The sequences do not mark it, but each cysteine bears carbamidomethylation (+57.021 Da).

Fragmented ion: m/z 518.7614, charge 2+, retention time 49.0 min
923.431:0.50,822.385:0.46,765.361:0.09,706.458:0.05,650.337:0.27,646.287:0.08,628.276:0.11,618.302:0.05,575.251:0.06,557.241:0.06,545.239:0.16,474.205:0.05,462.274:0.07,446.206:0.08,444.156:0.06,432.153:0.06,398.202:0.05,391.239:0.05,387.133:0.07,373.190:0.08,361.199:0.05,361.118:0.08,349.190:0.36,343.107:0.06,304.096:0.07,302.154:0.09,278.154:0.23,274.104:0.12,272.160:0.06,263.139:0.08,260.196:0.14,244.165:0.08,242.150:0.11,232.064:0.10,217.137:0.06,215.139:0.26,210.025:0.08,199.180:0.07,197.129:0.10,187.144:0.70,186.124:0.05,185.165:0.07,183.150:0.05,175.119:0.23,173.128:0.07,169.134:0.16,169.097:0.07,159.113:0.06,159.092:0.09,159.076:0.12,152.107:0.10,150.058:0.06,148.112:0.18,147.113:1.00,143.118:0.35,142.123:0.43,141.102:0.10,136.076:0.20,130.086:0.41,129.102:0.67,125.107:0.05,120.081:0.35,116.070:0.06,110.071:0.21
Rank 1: ITGN[Deamidated]MGLAMK
Certainty: confident
Chemical formula: C43H77N11O14S2
Explained intensity: 58%
Species: Homo sapiens
Measured neutral mass: 1035.508 Da
Peak identities:
y1	147.11
a2	187.14
y1-H2O	129.10
y9	923.43
y8	822.39
y1-NH3	130.09
y3	349.19
y6	650.34
b2	215.14
y2	278.15
internal TGN[Deamidated]	274.10
internal TG	159.08
internal GLA	242.15
b2-H2O	197.13
y7	765.36
internal MGL	302.15
internal MGLA	373.19
internal GN[Deamidated]MG	361.12
a3	244.17
y4	462.27
internal GN[Deamidated]M	304.10
b6	575.25
b3	272.16
b6-H2O	557.24

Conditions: The sample was taken from Homo sapiens. Sample conditions: clinical group: histologically normal; time: adult; material: liver; extract: basic reversed-phase peptide fractionation; method: basic reversed-phase fractionation, LTQ Orbitrap Elite; fraction: 23. Digestion protease: trypsin. The spectra were recorded with HCD fragmentation.